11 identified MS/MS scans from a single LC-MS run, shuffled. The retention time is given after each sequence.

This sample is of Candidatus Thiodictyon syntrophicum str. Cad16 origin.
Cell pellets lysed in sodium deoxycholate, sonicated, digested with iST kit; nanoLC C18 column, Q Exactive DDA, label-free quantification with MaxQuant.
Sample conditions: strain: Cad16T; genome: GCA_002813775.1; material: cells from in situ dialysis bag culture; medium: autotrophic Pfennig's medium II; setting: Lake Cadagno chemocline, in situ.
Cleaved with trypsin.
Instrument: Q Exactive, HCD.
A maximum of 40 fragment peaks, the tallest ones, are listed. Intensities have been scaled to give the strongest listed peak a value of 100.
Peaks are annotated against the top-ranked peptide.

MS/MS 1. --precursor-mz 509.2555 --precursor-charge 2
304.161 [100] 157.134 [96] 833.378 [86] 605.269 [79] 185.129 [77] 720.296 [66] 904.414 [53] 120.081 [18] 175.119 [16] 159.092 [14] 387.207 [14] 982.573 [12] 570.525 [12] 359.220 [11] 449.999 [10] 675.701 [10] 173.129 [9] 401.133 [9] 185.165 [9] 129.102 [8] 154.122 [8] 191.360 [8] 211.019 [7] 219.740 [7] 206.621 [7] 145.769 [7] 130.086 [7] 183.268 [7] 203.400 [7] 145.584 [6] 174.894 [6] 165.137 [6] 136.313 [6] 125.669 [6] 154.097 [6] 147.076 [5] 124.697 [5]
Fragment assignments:
- y1 +R, 175.119
- y2 +E, 304.161
- y4 +WD, 605.269
- y5 +D, 720.296
- y6 +L, 833.378
- y7 +A, 904.414
- b2 +LA, 185.129
- a2, 157.134
- Imm-W, 159.092
Best hit: LALDWDER
Match probability: 99%
RT (min): 57.5

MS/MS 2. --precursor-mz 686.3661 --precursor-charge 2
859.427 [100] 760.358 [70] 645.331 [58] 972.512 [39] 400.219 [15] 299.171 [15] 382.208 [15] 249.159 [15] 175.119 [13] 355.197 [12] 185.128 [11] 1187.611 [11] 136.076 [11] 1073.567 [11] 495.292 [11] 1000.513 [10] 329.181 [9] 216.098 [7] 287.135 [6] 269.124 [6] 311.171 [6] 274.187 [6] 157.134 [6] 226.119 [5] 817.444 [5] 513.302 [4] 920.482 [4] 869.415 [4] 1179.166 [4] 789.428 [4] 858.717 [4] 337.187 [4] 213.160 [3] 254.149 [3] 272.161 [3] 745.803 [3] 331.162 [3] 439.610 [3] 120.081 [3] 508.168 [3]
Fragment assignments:
- y1 +R, 175.119
- y2 +V, 274.187
- y6, 645.331
- y7 +D, 760.358
- y8 +V, 859.427
- y9 +L, 972.512
- y10 +T, 1073.567
- y11 +N, 1187.611
- b2 +LA, 185.128
- b3 +N, 299.171
- b4 +T, 400.219
- b5 +L, 513.302
- b4-18, 382.208
- b5-18, 495.292
- a2, 157.134
- int(LV), 213.160
- int(NT), 216.098
- int(ANT-18), 269.124
- int(ANT), 287.135
- int(NTL-18), 311.171
- int(NTL), 329.181
Best hit: LANTLVDGGQEVR
Match probability: 99%
RT (min): 39.7

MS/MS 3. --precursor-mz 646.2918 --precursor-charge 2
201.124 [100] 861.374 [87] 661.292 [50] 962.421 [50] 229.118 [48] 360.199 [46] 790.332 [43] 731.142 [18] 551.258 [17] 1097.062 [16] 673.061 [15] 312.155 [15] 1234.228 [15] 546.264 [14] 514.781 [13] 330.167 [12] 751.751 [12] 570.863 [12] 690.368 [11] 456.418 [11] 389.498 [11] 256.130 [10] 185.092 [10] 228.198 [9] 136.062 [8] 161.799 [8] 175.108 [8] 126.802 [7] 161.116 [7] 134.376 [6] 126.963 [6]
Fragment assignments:
- y3 +QGR, 360.199
- y5 +AD, 546.264
- y6 +D, 661.292
- y7 +E, 790.332
- y8 +A, 861.374
- y9 +T, 962.421
- b2 +DL, 229.118
- b3 +T, 330.167
- b3-18, 312.155
- a2, 201.124
Best hit: DLTTAEDADQGR
Match probability: 99%
RT (min): 27.8

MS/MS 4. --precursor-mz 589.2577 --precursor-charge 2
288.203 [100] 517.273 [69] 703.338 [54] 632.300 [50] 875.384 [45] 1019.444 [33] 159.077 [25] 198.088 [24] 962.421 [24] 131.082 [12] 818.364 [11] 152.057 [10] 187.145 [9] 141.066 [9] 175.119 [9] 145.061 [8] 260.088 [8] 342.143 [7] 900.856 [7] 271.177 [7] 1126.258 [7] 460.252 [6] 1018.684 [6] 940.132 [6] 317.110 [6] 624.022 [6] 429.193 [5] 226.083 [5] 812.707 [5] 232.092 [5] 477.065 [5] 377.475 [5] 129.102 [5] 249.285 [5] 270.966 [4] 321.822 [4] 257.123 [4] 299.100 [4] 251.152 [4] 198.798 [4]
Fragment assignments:
- y1 +R, 175.119
- y2 +L, 288.203
- y4 +GD, 460.252
- y5 +G, 517.273
- y6 +D, 632.300
- y7 +A, 703.338
- y8 +D, 818.364
- y9 +G, 875.384
- y10 +S, 962.421
- y11 +G, 1019.444
- b2 +AS, 159.077
- y2-17, 271.177
- y9-18^2+, 429.193
- b2-18, 141.066
- b3-18, 198.088
- b5-18, 342.143
- a2, 131.082
- int(SG), 145.061
- int(SGS), 232.092
- int(SGD), 260.088
- int(GSGD), 317.110
Best hit: ASGSGDADGGDLR
Match probability: 99%
RT (min): 11.2

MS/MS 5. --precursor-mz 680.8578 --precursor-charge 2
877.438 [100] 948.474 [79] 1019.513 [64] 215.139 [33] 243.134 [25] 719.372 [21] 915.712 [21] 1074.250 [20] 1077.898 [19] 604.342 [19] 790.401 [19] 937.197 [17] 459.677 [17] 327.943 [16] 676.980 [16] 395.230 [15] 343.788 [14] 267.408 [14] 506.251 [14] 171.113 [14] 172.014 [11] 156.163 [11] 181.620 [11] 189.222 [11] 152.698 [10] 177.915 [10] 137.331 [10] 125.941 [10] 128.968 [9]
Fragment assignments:
- y6, 604.342
- y7 +D, 719.372
- y8 +A, 790.401
- y9 +S, 877.438
- y10 +A, 948.474
- y11 +A, 1019.513
- b2 +EI, 243.134
- b4-18, 395.230
- a2, 215.139
- int(VA), 171.113
Best hit: EIVAASADTAASVR
Match probability: 99%
RT (min): 37.7

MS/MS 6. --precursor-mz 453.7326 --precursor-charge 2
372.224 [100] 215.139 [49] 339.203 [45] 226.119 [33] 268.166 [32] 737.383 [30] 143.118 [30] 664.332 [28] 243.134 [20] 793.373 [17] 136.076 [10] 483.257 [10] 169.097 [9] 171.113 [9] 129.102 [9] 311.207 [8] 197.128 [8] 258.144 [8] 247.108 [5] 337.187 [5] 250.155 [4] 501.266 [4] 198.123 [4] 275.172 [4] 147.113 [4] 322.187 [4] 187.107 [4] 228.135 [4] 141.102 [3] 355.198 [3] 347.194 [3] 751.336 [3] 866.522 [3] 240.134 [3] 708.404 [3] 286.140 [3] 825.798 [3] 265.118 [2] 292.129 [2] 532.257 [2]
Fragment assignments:
- y1 +K, 147.113
- y2 +Q, 275.172
- y3 +P, 372.224
- y4 +E, 501.266
- y5 +Y, 664.332
- y6 +E, 793.373
- b2 +LE, 243.134
- y1-18, 129.102
- y2-17, 258.144
- y3-17, 355.198
- y4-18, 483.257
- a2, 215.139
- int(PQ-28), 198.123
- int(PQ), 226.119
- Imm-Y, 136.076
Best hit: LEYEPQK
Match probability: 99%
RT (min): 19.7

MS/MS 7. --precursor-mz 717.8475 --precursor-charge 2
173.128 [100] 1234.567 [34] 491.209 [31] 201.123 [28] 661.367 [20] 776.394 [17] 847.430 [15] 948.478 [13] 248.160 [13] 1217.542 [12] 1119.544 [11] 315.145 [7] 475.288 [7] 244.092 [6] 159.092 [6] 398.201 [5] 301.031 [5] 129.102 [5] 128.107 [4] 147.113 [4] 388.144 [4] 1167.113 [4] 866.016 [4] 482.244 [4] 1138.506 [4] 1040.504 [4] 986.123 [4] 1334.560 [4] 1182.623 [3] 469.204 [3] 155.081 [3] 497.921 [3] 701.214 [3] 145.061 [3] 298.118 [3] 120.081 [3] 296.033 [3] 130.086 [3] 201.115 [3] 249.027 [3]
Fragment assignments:
- y1 +K, 147.113
- y2 +T, 248.160
- y4 +NL, 475.288
- y5 +W, 661.367
- y6 +D, 776.394
- y7 +A, 847.430
- y8 +T, 948.478
- y10 +GN, 1119.544
- y11 +D, 1234.567
- b2 +TV, 201.123
- y1-18, 129.102
- y1-17, 130.086
- y11-17, 1217.542
- b5-18, 469.204
- a2, 173.128
- int(DGNT), 388.144
- Imm-W, 159.092
Best hit: TVDGNTADWNLTK
Match probability: 99%
RT (min): 47.0

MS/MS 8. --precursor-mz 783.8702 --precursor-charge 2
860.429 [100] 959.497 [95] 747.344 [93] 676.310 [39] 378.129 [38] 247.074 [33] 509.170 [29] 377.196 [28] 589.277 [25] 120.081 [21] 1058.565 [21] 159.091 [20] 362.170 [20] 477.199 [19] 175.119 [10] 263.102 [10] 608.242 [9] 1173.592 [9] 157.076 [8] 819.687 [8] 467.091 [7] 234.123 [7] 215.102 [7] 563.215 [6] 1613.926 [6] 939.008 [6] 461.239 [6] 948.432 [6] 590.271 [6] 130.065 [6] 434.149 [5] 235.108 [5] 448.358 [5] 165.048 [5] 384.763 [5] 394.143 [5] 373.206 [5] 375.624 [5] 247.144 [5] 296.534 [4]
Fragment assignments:
- y1 +R, 175.119
- y3 +AM, 377.196
- y5 +PD, 589.277
- y6 +S, 676.310
- y7 +A, 747.344
- y8 +I, 860.429
- y9 +V, 959.497
- y10 +V, 1058.565
- y11 +D, 1173.592
- b2 +MD, 247.074
- b3 +F, 394.143
- b4 +D, 509.170
- b5 +V, 608.242
- int(DV), 215.102
- int(DF-28), 235.108
- int(DF), 263.102
- int(FDV), 362.170
- int(DFD), 378.129
- int(FDVV), 461.239
- int(DFDV), 477.199
- Imm-F, 120.081
Best hit: MDFDVVIASPDAMR
Match probability: 99%
RT (min): 84.0

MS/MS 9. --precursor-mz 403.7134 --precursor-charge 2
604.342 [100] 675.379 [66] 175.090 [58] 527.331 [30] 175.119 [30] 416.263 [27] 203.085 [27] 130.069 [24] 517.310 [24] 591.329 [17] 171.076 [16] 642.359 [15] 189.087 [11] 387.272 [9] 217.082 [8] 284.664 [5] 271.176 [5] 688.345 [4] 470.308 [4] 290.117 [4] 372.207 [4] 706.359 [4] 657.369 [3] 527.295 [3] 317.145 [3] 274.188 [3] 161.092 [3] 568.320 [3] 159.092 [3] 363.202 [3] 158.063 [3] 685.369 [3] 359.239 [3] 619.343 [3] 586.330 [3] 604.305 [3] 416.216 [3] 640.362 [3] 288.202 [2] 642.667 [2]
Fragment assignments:
- y1 +R, 175.119
- y2 +I, 288.202
- y3 +A, 359.239
- y4 +G, 416.263
- y5 +T, 517.310
- y6 +S, 604.342
- y7 +A, 675.379
- b2 +MA, 203.085
- b3 +S, 290.117
- y2-17, 271.176
- y6-18, 586.330
- y7-18, 657.369
- a2, 175.090
- int(ST-28), 161.092
- int(ST-18), 171.076
- int(ST), 189.087
- int(ASTG), 317.145
Best hit: MASTGAIR
Match probability: 99%
RT (min): 12.9

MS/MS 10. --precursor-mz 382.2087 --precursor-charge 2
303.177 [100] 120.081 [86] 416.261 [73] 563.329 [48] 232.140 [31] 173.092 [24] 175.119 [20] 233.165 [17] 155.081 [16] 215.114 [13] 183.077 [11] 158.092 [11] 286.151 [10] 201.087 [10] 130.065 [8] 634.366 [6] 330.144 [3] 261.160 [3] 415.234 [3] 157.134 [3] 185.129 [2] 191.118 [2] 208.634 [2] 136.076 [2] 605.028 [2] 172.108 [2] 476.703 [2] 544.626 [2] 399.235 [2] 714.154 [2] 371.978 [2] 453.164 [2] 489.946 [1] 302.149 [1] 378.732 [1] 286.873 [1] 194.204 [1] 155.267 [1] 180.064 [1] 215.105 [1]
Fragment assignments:
- y1 +R, 175.119
- y2 +G, 232.140
- y3 +A, 303.177
- y4 +L, 416.261
- y4^2+, 208.634
- y5 +F, 563.329
- y6 +A, 634.366
- b2 +EA, 201.087
- y1-17, 158.092
- y2-17, 215.114
- y3-17, 286.151
- y4-17, 399.235
- b2-18, 183.077
- b3-18, 330.144
- a2, 173.092
- int(LA-28), 157.134
- int(LA), 185.129
- int(FL-28), 233.165
- int(FL), 261.160
- Imm-F, 120.081
Best hit: EAFLAGR
Match probability: 99%
RT (min): 29.5

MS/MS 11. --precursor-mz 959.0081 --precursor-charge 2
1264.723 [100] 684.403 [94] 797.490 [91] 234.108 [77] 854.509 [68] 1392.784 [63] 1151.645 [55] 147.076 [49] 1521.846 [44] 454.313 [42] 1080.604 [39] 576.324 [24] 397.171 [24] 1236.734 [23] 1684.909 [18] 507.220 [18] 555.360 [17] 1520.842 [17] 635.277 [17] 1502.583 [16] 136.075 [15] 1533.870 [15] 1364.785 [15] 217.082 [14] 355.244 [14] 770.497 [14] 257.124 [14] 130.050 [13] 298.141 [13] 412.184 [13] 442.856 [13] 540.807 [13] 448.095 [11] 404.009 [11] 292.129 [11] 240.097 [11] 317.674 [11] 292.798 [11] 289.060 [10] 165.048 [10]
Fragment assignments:
- y1 +Q, 147.076
- y2 +S, 234.108
- y3 +Y, 397.171
- b3 +RVV, 355.244
- b4 +V, 454.313
- b5 +T, 555.360
- b6 +E, 684.403
- b7 +L, 797.490
- b8 +G, 854.509
- b10 +PE, 1080.604
- b10^2+, 540.807
- b11 +A, 1151.645
- b11^2+, 576.324
- b12 +L, 1264.723
- b13 +Q, 1392.784
- b14 +Q, 1520.842
- y1-17, 130.050
- y2-17, 217.082
- y4-18, 507.220
- y5-18, 635.277
- a12, 1236.734
- a13, 1364.785
- int(QQ), 257.124
- int(QY), 292.129
- int(PEA), 298.141
- Imm-Y, 136.075
Best hit: RVVVTELGPEALQQYSQ
Match probability: 99%
RT (min): 70.9